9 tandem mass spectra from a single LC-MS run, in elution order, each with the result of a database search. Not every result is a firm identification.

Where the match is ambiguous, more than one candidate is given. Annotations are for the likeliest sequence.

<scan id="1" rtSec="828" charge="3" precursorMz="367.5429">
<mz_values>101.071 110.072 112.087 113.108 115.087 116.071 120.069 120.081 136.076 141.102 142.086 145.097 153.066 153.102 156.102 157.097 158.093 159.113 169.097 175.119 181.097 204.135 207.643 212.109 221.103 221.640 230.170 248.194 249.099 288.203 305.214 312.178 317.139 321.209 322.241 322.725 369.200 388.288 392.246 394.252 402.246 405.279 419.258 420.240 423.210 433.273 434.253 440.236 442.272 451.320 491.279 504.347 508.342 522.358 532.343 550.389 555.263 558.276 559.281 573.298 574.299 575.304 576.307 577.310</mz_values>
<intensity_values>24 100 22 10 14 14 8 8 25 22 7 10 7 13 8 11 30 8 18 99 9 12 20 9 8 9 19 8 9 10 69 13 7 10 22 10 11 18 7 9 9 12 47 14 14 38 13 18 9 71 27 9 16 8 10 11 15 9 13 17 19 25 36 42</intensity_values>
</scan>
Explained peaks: 175.119: y1, 312.178: y2, 369.200: y3, 434.253: b1, 491.279: b2, 158.093: y1-NH3, 101.071: imm. Q, 110.072: imm. H, 112.087: imm. R-NH3, 305.214: tag ion
Best match: (tmtpro)-EGLQGHR (40%)

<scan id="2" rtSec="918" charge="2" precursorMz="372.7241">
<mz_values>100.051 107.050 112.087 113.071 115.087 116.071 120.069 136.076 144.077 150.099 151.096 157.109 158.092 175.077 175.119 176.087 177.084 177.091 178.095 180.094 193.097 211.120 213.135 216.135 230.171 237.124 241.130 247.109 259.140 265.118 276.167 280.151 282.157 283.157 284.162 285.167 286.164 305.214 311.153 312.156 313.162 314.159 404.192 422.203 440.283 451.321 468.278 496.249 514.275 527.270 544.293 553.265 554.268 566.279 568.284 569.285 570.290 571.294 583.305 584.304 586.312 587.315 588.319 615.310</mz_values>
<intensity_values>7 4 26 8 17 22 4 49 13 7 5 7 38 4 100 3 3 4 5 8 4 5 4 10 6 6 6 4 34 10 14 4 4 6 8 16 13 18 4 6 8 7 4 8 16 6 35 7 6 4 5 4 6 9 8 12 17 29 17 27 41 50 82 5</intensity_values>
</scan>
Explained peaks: no assignments
Best match: none found

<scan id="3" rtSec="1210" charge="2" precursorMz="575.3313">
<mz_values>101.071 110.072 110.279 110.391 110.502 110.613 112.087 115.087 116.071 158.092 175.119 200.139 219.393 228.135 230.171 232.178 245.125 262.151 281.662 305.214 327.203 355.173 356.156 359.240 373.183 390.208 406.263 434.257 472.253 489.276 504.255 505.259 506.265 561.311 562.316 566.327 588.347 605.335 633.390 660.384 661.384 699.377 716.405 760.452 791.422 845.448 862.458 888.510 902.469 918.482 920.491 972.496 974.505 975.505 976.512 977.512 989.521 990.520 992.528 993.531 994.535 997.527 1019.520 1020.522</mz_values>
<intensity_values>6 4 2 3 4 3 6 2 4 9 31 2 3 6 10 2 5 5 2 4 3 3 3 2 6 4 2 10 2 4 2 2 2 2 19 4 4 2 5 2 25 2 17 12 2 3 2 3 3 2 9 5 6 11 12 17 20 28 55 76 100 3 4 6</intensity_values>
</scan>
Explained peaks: 175.119: y1, 262.151: y2, 390.208: y3, 489.276: y4, 588.347: y5, 716.405: y6, 434.257: b1, 562.316: b2, 661.384: b3, 760.452: b4, 888.510: b5, 158.092: y1-NH3, 245.125: y2-NH3, 373.183: y3-NH3, 472.253: y4-NH3, 699.377: y6-NH3, 406.263: a1, 633.390: a3, 566.327: parent-H2O++, 327.203: QVV internal, 101.071: imm. Q, 112.087: imm. R-NH3, 305.214: tag ion
Best match: (tmtpro)-EQVVQSR (95%)

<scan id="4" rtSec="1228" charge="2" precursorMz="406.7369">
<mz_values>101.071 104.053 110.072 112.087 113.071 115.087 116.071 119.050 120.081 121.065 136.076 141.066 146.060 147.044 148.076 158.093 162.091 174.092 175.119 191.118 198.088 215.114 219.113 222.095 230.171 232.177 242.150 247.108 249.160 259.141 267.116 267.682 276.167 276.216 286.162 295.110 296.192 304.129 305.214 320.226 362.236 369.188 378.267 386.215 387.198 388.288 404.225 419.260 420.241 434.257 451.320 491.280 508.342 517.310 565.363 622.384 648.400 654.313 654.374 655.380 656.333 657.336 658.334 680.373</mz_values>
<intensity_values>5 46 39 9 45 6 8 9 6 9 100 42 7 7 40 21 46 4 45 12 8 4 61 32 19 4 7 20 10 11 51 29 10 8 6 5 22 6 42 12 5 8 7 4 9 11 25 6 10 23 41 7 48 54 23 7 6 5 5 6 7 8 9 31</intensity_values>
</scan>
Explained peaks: no assignments
Best match: unidentified

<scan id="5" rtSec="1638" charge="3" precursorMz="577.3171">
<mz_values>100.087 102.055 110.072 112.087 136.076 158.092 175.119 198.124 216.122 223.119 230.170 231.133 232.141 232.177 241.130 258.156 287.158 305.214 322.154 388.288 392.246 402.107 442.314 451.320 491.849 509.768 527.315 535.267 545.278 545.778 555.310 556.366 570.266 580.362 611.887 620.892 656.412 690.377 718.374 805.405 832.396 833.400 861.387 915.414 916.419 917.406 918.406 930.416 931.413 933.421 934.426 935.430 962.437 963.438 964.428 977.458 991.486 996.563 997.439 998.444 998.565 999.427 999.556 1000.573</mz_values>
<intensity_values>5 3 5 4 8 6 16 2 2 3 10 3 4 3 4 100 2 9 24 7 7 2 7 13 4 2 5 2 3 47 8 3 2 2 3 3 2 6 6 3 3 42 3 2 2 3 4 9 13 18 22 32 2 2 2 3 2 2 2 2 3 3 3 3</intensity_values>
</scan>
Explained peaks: no assignments
Best match: no peptide assigned

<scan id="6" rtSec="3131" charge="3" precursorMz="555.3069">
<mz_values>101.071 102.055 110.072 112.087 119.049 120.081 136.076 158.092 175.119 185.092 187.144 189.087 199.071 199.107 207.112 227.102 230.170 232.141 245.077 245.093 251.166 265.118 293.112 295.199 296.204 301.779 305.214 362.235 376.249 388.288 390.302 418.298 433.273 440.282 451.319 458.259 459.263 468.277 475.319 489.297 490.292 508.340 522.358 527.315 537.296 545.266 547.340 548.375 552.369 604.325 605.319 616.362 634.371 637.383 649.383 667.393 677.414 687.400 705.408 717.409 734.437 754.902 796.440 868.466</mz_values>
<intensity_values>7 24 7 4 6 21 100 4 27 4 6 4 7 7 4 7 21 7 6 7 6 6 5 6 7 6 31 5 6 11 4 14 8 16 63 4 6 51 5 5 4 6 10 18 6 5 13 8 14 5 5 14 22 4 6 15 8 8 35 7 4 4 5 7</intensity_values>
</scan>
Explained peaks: 451.319: y1, 552.369: y2, 667.393: y3, 796.440: y4, 418.298: b1, 547.340: b2, 634.371: b3, 705.408: b4, 868.466: b5, 649.383: y3-H2O, 616.362: b3-H2O, 687.400: b4-H2O, 390.302: a1, 677.414: a4, 245.077: ED internal, 265.118: YE-CO internal, 293.112: YE internal, 102.055: imm. E, 136.076: imm. Y, 305.214: tag ion
Best match: (tmtpro)-IESAYEDTK(tmtpro) (99%)

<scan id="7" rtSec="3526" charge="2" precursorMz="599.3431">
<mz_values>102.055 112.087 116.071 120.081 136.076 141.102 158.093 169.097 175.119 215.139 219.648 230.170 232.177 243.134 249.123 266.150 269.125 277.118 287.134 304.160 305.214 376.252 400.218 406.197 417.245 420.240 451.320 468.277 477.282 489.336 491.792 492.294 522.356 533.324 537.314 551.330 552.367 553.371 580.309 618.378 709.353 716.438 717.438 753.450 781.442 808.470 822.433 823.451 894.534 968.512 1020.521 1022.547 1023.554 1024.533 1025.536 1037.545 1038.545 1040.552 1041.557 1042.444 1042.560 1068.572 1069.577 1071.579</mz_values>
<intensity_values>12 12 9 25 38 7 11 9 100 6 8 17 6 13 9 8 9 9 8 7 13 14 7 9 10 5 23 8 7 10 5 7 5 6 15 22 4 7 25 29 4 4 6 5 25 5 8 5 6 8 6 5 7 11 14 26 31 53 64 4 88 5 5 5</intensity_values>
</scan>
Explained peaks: 175.119: y1, 304.160: y2, 417.245: y3, 580.309: y4, 709.353: y5, 822.433: y6, 376.252: b1, 489.336: b2, 618.378: b3, 781.442: b4, 894.534: b5, 158.093: y1-NH3, 287.134: y2-NH3, 400.218: y3-NH3, 753.450: a4, 406.197: IEY internal, 102.055: imm. E, 112.087: imm. R-NH3, 136.076: imm. Y, 305.214: tag ion
Best match: (tmtpro)-AIEYLER (90%)

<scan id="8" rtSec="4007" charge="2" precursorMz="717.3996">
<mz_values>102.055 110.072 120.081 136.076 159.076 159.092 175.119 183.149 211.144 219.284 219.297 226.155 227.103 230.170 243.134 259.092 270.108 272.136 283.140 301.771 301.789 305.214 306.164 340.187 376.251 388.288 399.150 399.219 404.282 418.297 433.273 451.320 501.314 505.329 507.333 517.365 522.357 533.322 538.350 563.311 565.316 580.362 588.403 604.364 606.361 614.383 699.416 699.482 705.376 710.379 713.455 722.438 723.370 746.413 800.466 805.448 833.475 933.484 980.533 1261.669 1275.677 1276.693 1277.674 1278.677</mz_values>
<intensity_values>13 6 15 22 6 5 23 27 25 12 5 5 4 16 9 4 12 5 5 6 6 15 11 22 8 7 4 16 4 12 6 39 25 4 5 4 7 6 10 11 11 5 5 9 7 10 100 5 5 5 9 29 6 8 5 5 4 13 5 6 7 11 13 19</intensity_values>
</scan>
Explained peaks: 175.119: y1, 501.314: y4, 800.466: y7, 376.251: b1, 705.376: b4, 933.484: b6, 272.136: y2-NH3, 102.055: imm. E, 305.214: tag ion
Best match: (tmtpro)-AEEALDVLNR (75%)

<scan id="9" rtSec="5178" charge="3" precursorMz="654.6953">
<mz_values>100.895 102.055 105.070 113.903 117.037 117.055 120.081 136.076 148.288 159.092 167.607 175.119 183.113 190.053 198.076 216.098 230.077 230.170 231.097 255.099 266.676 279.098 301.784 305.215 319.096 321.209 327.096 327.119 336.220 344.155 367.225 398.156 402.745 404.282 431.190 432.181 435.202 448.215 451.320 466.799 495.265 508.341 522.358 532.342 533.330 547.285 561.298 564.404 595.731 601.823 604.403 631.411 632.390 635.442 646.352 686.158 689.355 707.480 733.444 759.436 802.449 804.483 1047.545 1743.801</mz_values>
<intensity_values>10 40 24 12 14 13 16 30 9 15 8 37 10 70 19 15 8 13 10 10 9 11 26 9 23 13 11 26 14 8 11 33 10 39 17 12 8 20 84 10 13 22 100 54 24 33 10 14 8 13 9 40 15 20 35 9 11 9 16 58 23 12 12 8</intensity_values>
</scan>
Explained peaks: no assignments
Best match: unidentified

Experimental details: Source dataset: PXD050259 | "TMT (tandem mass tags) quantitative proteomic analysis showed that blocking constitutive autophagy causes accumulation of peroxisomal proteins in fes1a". The sample was sourced from Arabidopsis thaliana. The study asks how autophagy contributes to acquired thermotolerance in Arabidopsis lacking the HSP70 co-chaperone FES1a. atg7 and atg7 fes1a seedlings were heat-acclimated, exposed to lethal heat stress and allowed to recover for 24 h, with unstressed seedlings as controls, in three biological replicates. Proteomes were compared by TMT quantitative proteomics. Experimental condition: material: seedlings; medium: MS solid medium. Digestion of the proteins employed trypsin. Acquisition: HCD on Q Exactive HF.